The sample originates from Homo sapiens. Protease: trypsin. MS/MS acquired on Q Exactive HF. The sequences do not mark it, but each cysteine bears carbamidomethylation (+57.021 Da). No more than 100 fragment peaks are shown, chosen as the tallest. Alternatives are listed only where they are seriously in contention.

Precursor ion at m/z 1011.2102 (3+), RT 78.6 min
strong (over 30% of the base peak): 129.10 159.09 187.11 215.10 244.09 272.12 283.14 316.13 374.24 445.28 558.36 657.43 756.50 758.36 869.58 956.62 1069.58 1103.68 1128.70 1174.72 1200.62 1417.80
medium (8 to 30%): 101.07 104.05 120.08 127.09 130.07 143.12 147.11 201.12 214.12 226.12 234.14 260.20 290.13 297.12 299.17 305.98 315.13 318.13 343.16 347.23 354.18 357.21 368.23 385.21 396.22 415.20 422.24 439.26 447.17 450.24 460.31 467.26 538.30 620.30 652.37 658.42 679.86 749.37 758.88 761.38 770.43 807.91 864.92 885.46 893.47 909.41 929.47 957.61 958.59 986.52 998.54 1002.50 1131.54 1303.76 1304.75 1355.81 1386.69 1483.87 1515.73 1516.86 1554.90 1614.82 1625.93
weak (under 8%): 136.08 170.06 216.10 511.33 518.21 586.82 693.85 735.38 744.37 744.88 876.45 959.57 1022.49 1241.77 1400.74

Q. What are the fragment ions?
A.
104.05	immonium M
120.08	immonium F
129.10	y1-H2O+
147.11	y1+
159.09	immonium W
187.11	a2+
201.12	int. SL
214.12	int. VN
215.10	b2+
244.09	int. NE
260.20	y2+
272.12	b3+
290.13	int. MW-CO
297.12	int. NEA-H2O
299.17	int. LAN
315.13	int. NEA
316.13	int. WE
318.13	int. MW
343.16	int. EVN
357.21	y3-NH3+
374.24	y3+
385.21	b4+
415.20	int. WEV
445.28	y4+
447.17	int. MWE
518.21	int. AMWE
558.36	y5+
657.43	y6+
693.85	b12++
749.37	b13-H2O++
756.50	y7+
770.43	b7+
807.91	b14++
864.92	b15++
869.58	y8+
885.46	b8+
929.47	b16++
956.62	y9+
998.54	b9+
1069.58	b10+
1103.68	y10+
1174.72	y11+
1200.62	b11+
1303.76	y12+
1386.69	b12+
1400.74	y25-NH3++
1417.80	y13+
1515.73	b13+
1516.86	y14+
1614.82	b14+

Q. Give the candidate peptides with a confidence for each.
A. DVGLKKEDIAMWEVNEAFSLVVLANIK
Reliability: 99%

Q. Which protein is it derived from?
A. Acetyl-CoA acetyltransferase, mitochondrial (ACAT1, P24752), residues 339 to 365.